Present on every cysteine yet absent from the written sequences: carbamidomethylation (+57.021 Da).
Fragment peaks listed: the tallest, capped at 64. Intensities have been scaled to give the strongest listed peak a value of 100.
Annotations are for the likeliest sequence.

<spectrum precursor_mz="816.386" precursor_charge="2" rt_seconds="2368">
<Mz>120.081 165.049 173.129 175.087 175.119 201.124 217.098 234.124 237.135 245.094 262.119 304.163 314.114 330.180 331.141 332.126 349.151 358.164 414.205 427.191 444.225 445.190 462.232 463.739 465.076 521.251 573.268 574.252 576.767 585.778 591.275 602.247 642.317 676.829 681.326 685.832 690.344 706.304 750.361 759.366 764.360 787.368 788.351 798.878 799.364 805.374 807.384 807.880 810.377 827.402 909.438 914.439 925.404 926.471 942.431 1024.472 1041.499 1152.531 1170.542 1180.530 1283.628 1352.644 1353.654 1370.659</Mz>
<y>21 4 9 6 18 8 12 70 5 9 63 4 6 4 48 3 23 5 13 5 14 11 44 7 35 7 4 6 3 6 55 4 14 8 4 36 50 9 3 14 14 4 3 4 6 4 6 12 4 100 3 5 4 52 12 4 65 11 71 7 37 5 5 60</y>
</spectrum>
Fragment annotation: 120.081 imm(F) | 173.129 SL-CO internal | 175.119 y1 | 201.124 SL internal | 234.124 a2 | 237.135 VH internal | 245.094 b2-NH3 | 262.119 b2 | 304.163 y2 | 331.141 b3-H2O | 332.126 b3-NH3 | 349.151 b3 | 358.164 LED internal | 414.205 y7^2 | 444.225 b4-H2O | 445.190 SLED internal | 462.232 b4 | 463.739 y8^2 | 521.251 b9^2 | 573.268 b5-H2O | 574.252 b5-NH3 | 576.767 b10-H2O^2 | 585.778 b10^2 | 591.275 b5 | 642.317 y11^2 | 676.829 y12-H2O^2 | 685.832 y12^2 | 690.344 y6 | 706.304 b6 | 750.361 y13-H2O^2 | 759.366 y13^2 | 787.368 b7-H2O | 788.351 b7-NH3 | 805.374 b7 | 807.384 prec-H2O^2 | 807.880 prec-NH3^2 | 810.377 y7-NH3 | 827.402 y7 | 909.438 y8-NH3 | 914.439 a8 | 925.404 b8-NH3 | 926.471 y8 | 942.431 b8 | 1024.472 b9-NH3 | 1041.499 b9 | 1152.531 b10-H2O | 1170.542 b10 | 1283.628 y11 | 1352.644 y12-H2O | 1353.654 y12-H2O isotope | 1370.659 y12
Proposed peptides:
  NFSLEDVHVEGTER [0.99]
Chemical formula: C69H106N20O26
Calculated monoisotopic mass: 1630.7587 Da
Intensity explained: 91%
Bonds covered: 12 of 13
Taxon: Gibberella zeae
Neutral mass: 1630.757 Da
Order taken from the database: G11-T12

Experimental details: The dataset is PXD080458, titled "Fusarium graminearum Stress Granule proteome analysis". The sample was prepared from Fusarium graminearum. Sample details: extract: stress granule-enriched fraction. Enzymatic digestion was performed using trypsin. Recorded on Q Exactive.